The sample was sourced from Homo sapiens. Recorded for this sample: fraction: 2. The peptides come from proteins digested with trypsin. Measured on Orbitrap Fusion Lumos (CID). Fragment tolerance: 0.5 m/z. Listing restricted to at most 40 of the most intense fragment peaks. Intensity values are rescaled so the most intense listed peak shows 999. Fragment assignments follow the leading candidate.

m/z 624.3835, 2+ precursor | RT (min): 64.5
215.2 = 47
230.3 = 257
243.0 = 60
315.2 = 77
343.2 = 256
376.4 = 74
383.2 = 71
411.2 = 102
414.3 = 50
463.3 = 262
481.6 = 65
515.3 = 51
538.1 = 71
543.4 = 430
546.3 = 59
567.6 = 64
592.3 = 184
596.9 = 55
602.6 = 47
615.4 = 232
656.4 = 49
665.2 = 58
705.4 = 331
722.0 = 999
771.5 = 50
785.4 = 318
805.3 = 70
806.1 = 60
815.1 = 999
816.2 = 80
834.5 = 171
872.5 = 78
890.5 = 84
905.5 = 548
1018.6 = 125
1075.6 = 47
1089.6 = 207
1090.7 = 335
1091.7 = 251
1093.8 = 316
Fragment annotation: 376.4 (y1 +K[TMT6plex]) | 463.3 (y2 +S) | 592.3 (y3 +E) | 705.4 (y4 +L) | 834.5 (y5 +E) | 905.5 (y6 +A) | 343.2 (b1 +[TMT6plex]-I) | 414.3 (b2 +A) | 543.4 (b3 +E) | 656.4 (b4 +L) | 785.4 (b5 +E) | 872.5 (b6 +S) | 315.2 (a1) | 515.3 (a3) | 615.4 (parent-H2O 2+)
Shortlist: {"[TMT6plex]-IAELESK[TMT6plex]": 0.99}
Modified residues: a TMT 6/10/11-plex tag on the N-terminus and a TMT 6/10/11-plex tag on K7
Chemical formula: C50[13C]8H100N10[15N]2O17
Precursor error: -1.1 ppm
Share of listed intensity explained: 40%
From protein: Centrosomal protein of 55 kDa (CEP55, Q53EZ4)
Residues: 139-145
Observed mass: 1246.752 Da